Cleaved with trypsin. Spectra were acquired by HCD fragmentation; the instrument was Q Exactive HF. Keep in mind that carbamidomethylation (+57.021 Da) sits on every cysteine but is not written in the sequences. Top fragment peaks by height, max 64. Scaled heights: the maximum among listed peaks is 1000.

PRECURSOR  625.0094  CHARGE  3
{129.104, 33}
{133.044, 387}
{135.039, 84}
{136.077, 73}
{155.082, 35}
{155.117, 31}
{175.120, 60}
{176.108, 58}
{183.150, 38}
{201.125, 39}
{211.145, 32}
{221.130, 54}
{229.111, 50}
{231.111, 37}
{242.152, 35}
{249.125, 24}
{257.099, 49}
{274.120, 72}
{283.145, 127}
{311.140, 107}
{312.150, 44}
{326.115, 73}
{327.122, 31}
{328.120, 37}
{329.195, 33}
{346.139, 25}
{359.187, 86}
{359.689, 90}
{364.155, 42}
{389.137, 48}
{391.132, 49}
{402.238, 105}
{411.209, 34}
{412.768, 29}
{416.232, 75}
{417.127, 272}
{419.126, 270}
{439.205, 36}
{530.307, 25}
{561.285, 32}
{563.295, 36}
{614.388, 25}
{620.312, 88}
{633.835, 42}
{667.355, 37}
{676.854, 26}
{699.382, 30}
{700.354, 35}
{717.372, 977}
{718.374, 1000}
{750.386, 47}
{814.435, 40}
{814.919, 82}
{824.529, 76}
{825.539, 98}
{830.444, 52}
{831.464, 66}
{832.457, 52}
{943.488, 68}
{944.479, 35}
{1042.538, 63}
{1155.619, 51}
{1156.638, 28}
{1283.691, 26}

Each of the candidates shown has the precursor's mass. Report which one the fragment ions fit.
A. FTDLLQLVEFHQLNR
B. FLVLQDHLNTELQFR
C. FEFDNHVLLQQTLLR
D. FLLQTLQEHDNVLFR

A: FTDLLQLVEFHQLNR. b and y ions with a match: 13 for A, 1 for B, 1 for C and 2 for D.

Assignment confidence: 99%
Assignments:
m/z 175.120: y1
m/z 221.130: a2
m/z 231.111: b2-H2O
m/z 249.125: b2
m/z 346.139: b3-H2O
m/z 364.155: b3
m/z 402.238: y3
m/z 530.307: y4
m/z 633.835: y10-NH3 2+
m/z 667.355: y5
m/z 700.354: b6-H2O
m/z 718.374: b6
m/z 814.435: y6
m/z 831.464: b7
m/z 943.488: y7
m/z 1042.538: y8
m/z 1155.619: y9
m/z 1283.691: y10